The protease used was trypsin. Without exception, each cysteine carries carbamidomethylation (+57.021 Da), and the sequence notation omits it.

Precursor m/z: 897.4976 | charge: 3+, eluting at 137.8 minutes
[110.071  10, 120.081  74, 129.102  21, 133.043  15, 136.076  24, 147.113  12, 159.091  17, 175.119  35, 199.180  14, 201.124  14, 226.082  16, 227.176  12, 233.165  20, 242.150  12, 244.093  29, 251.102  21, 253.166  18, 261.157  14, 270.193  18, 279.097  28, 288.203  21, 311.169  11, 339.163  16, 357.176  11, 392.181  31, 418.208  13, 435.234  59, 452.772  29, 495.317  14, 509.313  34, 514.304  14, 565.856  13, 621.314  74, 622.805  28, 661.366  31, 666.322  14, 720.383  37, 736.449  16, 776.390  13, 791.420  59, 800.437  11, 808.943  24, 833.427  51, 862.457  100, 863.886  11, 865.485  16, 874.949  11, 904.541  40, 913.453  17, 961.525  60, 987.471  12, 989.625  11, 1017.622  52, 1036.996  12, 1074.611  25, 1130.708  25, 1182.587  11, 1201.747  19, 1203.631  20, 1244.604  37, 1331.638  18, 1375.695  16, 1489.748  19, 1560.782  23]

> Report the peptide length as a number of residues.
26 amino acid residues.

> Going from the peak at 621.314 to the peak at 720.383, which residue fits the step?
The gap comes to 99.069. The residue that fits is valine (V), residue mass 99.068.

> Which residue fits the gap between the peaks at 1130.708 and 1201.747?
That is a gap of 71.039, so it matches alanine (A) (residue mass 71.037).

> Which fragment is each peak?
- 136.076: immonium Y
- 159.091: immonium W
- 175.119: y1+
- 199.180: int LI-CO
- 227.176: int LI
- 242.150: int GLA
- 253.166: b2-NH3+
- 270.193: b2+
- 418.208: y3-NH3+
- 435.234: y3+
- 452.772: b10++
- 509.313: b11++
- 565.856: b12++
- 621.314: y4+
- 720.383: y5+
- 736.449: b8+
- 791.420: y6+
- 800.437: b17-NH3++
- 808.943: b17++
- 862.457: y7+
- 865.485: b18++
- 904.541: b10+
- 961.525: y8+
- 989.625: a11+
- 1017.622: b11+
- 1074.611: y9+
- 1130.708: b12+
- 1201.747: b13+
- 1375.695: y12+
- 1489.748: y13+
- 1560.782: y14+

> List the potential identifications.
LRPGLAAGPALIANGDELVAAVWPYR
Assignment confidence: high

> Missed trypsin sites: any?
Missed cleavages: none.